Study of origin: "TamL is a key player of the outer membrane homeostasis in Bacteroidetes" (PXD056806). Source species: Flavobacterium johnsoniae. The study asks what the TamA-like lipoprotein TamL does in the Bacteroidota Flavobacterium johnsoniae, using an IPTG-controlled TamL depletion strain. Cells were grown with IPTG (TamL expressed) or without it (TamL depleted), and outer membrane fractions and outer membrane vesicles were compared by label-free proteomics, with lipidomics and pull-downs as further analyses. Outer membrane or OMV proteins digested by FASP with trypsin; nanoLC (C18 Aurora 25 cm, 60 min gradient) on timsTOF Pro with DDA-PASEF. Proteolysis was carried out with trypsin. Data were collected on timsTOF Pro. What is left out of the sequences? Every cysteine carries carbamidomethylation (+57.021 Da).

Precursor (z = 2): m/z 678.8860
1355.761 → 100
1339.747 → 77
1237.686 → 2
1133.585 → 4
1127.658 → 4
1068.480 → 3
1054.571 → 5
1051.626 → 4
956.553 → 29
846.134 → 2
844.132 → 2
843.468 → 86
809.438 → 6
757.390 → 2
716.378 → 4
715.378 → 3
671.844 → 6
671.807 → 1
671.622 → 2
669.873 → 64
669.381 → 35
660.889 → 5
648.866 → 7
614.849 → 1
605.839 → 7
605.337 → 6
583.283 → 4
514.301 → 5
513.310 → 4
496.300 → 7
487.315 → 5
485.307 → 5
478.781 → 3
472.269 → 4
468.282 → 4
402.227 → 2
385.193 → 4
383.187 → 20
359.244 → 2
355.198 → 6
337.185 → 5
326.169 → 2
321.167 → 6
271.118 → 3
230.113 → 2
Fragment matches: 843.47 -> y7, 1127.66 -> y10 +VGK, 230.11 -> b3 +TGA, 514.30 -> b6 +VGK, 605.84 -> b12(2+), 669.87 -> precursor-H2O(2+)
Candidates, best first:
1. TGAVGKAQRLNNK - about even
2. QTGILPNSELRK isolated at M+1 - less likely
Precursor neutral mass: 1355.757 Da